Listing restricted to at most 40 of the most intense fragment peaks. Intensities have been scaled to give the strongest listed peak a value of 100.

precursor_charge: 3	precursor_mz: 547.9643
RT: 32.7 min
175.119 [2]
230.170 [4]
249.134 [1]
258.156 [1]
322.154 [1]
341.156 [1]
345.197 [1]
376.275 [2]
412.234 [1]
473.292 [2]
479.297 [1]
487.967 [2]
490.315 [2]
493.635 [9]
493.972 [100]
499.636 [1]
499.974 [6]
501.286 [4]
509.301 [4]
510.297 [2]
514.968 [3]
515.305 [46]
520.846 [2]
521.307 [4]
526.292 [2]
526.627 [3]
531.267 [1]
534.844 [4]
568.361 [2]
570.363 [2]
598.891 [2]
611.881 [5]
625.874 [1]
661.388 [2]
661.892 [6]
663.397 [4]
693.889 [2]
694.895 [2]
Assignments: 175.119 (y1+); 322.154 (y2+); 345.197 (b1+); 501.286 (b3+); 534.844 (b6++); 570.363 (b7++); 258.156 (y2-CH4SO+); 611.881 (b8-H3PO4++); 473.292 (a3+); 515.305 (precursor-H3PO4+++); 230.170 (intact tag)
Potential peptides:
#1 (tmt)-DGVPLK(tmt)AT(ph)M(ox)R (confidence 99%)
Molecular formula: C62[13C]8H123N16[15N]2O22PS
Monoisotopic mass: 1640.8727 Da
Error: -1.0 ppm
Backbone bonds with an ion: 6 of 9
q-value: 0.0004
Order not shown by the fragments: G2-V3, P4-K6

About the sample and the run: In terms of species, the sample is from Mus musculus. Conditions of this sample: strain: C57BL/6J; material: quadriceps muscle; extract: TiO2 phosphopeptide enrichment (acetyl-lysine flow-through); sex: female; mixed groups: young, aged, aged + Corylin, pooled reference. Digestion: trypsin. The experiment used Orbitrap Fusion Lumos as its mass spectrometer.